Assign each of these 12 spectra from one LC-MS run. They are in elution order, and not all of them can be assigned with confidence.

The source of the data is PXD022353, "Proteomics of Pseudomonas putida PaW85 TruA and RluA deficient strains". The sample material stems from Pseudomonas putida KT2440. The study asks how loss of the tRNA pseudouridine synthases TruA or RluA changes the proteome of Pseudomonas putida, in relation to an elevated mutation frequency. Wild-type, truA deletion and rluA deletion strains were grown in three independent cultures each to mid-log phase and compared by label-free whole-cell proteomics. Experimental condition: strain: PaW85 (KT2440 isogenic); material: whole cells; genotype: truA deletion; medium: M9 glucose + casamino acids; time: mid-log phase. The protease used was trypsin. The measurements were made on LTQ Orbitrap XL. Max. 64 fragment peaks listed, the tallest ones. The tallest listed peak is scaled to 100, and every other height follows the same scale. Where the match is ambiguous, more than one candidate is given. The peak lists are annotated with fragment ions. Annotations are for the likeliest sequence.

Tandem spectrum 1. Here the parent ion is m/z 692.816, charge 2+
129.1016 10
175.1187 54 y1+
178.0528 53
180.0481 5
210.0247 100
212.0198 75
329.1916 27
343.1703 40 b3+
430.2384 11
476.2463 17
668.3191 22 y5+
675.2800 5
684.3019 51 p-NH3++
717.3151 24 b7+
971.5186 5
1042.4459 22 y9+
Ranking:
  RADTSADNTFMR (90%)
Calculated monoisotopic mass: 1383.6201 Da | Protein: RNA polymerase sigma-54 factor (rpoN, P0A171)

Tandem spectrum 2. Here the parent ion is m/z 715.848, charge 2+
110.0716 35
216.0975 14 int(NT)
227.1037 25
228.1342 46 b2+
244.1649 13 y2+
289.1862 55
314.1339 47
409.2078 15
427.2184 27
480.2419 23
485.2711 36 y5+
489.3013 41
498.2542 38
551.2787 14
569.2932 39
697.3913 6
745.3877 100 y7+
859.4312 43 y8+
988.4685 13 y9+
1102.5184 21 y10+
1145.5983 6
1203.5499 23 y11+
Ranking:
  LNTNENPYGPSPK (99%)
Calculated monoisotopic mass: 1429.6838 Da | Protein: Histidinol-phosphate aminotransferase (hisC, Q88P86)

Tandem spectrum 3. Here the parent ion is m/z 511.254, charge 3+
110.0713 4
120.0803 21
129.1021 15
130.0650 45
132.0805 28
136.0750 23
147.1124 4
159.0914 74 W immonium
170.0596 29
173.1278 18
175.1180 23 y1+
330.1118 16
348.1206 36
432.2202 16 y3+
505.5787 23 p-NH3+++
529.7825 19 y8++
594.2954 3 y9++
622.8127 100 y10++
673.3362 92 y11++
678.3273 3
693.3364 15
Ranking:
  WTGEIERLDQER (99%)
Calculated monoisotopic mass: 1530.7427 Da | Protein: 2-oxoadipate dioxygenase/decarboxylase (hglS, Q88CC1)

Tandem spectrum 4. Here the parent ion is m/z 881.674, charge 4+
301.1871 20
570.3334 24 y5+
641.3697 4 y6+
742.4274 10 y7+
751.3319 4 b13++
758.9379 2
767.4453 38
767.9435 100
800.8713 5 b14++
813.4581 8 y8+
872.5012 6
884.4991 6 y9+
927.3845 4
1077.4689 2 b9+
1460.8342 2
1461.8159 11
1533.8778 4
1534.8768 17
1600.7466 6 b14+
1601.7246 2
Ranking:
  MQTDTTRENPQAQVPQAADSNQDLAATAPGQLR (90%)
Calculated monoisotopic mass: 3522.6757 Da | Protein: Ribonucleoside-diphosphate reductase (nrdA, Q88NM8)

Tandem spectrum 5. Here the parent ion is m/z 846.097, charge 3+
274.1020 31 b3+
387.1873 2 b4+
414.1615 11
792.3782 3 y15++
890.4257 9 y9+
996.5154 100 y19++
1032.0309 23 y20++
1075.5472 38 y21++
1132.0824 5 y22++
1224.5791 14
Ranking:
  SGELSAPVVIGRDHLDSGSVSSPNR (90%)
Calculated monoisotopic mass: 2535.2677 Da | Protein: Urocanate hydratase (hutU, Q88CZ6)

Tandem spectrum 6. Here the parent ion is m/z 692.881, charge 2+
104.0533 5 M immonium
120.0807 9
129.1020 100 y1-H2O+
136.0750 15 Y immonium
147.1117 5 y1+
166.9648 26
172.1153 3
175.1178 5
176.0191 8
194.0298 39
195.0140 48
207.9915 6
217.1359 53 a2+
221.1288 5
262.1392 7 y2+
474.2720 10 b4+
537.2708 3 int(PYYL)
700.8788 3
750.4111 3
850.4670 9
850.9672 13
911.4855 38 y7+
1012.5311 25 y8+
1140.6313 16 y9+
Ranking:
  MIKTPYYLIDK (99%)
Calculated monoisotopic mass: 1383.7472 Da | Protein: Carboxynorspermidine/carboxyspermidine decarboxylase (nspC, Q88IS0)

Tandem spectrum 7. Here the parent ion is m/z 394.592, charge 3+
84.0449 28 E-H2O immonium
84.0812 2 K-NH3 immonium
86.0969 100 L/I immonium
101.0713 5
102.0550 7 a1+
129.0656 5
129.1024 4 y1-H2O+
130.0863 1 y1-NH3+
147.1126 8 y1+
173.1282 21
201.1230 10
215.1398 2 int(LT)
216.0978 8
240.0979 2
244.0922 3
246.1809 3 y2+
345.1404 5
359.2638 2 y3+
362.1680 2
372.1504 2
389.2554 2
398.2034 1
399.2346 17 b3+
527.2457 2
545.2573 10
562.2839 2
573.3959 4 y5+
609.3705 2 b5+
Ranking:
  ERLPLTLLVK (99%)
Calculated monoisotopic mass: 1180.7543 Da | Protein: Glycosyl transferase, group 2 family protein (PP_1793, Q88LY3)

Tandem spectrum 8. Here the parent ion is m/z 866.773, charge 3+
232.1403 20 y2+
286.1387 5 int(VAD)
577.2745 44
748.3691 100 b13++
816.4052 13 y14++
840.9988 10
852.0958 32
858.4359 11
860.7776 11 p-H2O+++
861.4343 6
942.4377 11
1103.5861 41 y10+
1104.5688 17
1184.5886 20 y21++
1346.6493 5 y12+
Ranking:
  VMTPRPVADREQDWLAAVTTEGR (60%)

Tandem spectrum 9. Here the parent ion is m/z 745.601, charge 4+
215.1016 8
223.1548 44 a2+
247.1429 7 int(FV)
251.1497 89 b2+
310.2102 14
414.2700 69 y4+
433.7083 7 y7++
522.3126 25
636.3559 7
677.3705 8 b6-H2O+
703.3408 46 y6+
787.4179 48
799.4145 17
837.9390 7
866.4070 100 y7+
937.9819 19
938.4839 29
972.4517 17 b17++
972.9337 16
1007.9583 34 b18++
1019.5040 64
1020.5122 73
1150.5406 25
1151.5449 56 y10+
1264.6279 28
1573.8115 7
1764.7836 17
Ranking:
  HLPFVTIDGEDARDFDDAVYC(cam)EPLGK (90%)
Calculated monoisotopic mass: 2978.3756 Da | Protein: Ribonuclease R (rnr, Q88DE6)

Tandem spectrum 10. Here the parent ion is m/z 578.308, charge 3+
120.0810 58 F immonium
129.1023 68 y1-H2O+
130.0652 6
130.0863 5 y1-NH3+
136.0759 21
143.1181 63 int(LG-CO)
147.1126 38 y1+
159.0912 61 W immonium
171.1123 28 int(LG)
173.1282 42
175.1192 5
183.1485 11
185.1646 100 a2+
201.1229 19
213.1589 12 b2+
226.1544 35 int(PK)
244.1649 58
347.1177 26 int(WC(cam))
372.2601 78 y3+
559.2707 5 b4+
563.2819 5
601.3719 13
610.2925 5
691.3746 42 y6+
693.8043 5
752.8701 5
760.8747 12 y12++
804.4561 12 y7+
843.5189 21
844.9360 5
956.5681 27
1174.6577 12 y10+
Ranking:
  IVWC(cam)LEQLGFDPKK (90%)
Calculated monoisotopic mass: 1731.9018 Da | Protein: Carbamoyltransferase (PP_4944, Q88D83)

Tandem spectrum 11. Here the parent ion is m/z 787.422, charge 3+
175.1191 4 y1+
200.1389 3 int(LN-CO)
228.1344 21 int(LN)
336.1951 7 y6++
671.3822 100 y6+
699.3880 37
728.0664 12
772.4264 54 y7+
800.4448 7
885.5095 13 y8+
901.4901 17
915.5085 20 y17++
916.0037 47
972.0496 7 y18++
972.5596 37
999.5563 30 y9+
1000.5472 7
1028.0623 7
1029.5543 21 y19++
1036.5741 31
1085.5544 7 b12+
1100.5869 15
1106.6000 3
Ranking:
  SGSADLLEAAGIYLNLTPTQVAR (90%)
Calculated monoisotopic mass: 2359.2383 Da | Protein: Anthranilate phosphoribosyltransferase (trpD, Q88QR7)

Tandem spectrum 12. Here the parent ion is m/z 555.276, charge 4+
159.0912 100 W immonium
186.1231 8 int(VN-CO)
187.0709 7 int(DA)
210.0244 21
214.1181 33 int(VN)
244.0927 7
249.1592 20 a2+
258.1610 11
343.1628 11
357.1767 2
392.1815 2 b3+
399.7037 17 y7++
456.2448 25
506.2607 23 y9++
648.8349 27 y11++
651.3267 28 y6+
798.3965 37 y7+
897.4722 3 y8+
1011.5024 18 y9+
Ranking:
  YLDAVSSWWVNVFGHANPR (90%)
Calculated monoisotopic mass: 2217.0756 Da | Protein: Adenosylmethionine-8-amino-7-oxononanoate aminotransferase (bioA, Q88D44)